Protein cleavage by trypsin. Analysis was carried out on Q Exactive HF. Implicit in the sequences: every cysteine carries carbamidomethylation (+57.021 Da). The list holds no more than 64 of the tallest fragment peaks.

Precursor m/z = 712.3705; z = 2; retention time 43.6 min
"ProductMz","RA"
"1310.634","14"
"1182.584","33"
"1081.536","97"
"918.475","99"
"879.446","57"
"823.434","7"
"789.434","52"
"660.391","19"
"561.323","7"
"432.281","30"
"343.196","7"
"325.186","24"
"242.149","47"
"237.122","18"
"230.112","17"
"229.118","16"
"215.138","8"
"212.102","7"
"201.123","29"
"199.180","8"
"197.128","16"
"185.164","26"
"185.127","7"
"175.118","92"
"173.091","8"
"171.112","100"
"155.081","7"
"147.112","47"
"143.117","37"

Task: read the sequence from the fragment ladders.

In neutral form, the 2+ precursor at m/z 712.3705 has a mass of 1422.726 Da.

y-ion ladder, read starting at the C-terminus, from H2O plus a proton (19.018):
y1 147.112: +128.094 = K
y ion 432.281: +285.169 = residues left unassigned
y ion 561.323: +129.042 = E
y ion 660.391: +99.068 = V
y ion 789.434: +129.043 = perhaps E
y ion 918.475: +129.041 = E
y ion 1081.536: +163.061 = Y
y ion 1182.584: +101.048 = T
y ion 1310.634: +128.050 = possibly Q, or A + G
From the last y ion up to MH+: 113.10 = L/I

b series read N-terminus first; origin at a proton (1.007):
b2 171.112: +170.105 = possibly A + V, or G + L/I
b3 242.149: +71.037 = A
b4 343.196: +101.047 = T

Given the precursor mass, the b ion at 171.112 and the y ion at 1310.634 break bonds that are 57.01 apart: G

Result: LGATYE<129.043>VE<285.169>K, incomplete where a mass is shown. L stands for leucine or isoleucine, which have the same mass.

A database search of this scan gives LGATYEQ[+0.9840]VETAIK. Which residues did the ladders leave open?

The gap of 129.043 is Q[+0.9840], calculated 129.043.
The gap of 285.169 is TAI, calculated 285.169.
Calculated mass 1422.724 Da; observed 1422.726 Da.

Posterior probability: 99%
Fragment matches: y1 +K = 147.112 | y4 +TAI = 432.281 | y5 +E = 561.323 | y6 +V = 660.391 | y7 +Q[+0.9840] = 789.434 | y8 +E = 918.475 | y9 +Y = 1081.536 | y10 +T = 1182.584 | y12 +GA = 1310.634 | b2 +LG = 171.112 | b3 +A = 242.149 | b4 +T = 343.196 | b4-H2O = 325.186 | a2 = 143.117 | int AT-H2O = 155.081 | int AT = 173.091 | int AI = 185.127 | int Q[+0.9840]V-CO = 201.123 | int GAT-H2O = 212.102 | int Q[+0.9840]V = 229.118 | int GAT = 230.112